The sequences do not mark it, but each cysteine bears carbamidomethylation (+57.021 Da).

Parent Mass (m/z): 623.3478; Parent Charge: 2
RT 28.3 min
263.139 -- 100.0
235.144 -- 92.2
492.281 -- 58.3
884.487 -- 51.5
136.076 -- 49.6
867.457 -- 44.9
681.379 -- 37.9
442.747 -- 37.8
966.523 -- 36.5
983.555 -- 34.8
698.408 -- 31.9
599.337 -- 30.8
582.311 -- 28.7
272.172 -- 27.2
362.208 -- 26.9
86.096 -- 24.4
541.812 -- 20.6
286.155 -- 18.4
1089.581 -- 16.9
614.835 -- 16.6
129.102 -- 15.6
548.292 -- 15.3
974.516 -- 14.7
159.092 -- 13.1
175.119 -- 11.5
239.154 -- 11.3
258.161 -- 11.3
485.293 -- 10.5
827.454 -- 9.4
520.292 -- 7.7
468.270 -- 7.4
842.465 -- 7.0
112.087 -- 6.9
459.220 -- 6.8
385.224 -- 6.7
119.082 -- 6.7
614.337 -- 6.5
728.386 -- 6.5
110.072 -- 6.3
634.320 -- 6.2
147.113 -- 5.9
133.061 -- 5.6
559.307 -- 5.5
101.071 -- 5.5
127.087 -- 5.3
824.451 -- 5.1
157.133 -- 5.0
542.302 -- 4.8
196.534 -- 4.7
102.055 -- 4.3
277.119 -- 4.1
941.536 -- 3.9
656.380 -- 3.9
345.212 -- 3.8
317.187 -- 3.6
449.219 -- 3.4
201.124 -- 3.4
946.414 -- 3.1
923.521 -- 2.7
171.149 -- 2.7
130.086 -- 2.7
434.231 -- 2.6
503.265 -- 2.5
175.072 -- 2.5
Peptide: YVVWVNGRPR
Reliability: 99%
Mass error: +2.6 ppm
Matched intensity: 80%
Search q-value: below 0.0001
Protein: Oxo-4-hydroxy-4-carboxy-5-ureidoimidazoline decarboxylase domain-containing protein (SMACR_02049, A0A8S8ZSE6)
Protein's organism: Sordaria macrospora
Precursor neutral mass: 1244.681 Da
Stretches of unproven order: G7-R8
Fragment matches: 175.119 y1 | 272.172 y2 | 485.293 y4 | 599.337 y5 | 698.408 y6 | 884.487 y7 | 442.747 y7(2+) | 983.555 y8 | 492.281 y8(2+) | 541.812 y9(2+) | 263.139 b2 | 362.208 b3 | 548.292 b4 | 974.516 b8 | 468.270 y4-17 | 582.311 y5-17 | 681.379 y6-17 | 867.457 y7-17 | 434.231 y7-17(2+) | 966.523 y8-17 | 235.144 a2 | 520.292 a4 | 614.337 precursor-18(2+) | 614.835 precursor-17(2+) | 258.161 int. VW-28 | 286.155 int. VW | 385.224 int. VVW | 112.087 R-17 immonium | 136.076 Y immonium | 159.092 W immonium

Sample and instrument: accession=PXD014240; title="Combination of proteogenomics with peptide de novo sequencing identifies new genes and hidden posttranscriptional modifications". The sample comes from Sordaria macrospora. Sample details: strain: R19027 (wild type); genotype: wild type; genome: PRJNA391581; material: mycelium; time: 7 days; medium: BMM liquid medium; method: trypsin digestion, pH 8. Cleaved with trypsin.